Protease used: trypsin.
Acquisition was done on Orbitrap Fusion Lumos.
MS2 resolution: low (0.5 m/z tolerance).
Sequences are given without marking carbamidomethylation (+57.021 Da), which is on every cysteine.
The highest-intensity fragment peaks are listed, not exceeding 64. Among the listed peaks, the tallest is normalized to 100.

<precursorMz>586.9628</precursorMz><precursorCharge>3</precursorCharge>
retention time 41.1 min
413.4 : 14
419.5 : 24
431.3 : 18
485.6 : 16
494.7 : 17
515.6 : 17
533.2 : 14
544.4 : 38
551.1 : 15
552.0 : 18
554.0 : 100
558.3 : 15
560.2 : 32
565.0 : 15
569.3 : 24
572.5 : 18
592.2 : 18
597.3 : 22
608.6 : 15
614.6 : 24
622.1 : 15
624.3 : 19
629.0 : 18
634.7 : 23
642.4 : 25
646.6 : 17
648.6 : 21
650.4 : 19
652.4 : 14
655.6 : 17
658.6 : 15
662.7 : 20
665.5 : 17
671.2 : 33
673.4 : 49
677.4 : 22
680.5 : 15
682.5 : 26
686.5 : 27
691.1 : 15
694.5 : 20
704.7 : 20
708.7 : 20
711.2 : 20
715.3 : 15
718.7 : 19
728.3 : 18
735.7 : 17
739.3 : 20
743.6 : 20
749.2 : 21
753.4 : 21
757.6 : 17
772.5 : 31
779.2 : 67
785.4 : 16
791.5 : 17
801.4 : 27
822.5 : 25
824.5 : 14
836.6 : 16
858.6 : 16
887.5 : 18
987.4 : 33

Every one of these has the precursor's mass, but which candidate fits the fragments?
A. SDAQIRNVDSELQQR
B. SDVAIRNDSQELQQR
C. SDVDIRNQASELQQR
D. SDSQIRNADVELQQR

The answer is SDSQIRNADVELQQR, option D. Ion matches (b and y): 10 for A, 8 for B, 7 for C and 14 for D.

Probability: 99%
Ions assigned:
431.3	y3+
544.4	y4+
608.6	b11++
671.2	y11++
673.4	y5+
735.7	y12++
772.5	y6+
779.2	y13++
801.4	b7+
836.6	y14++
887.5	y7+
987.4	b9+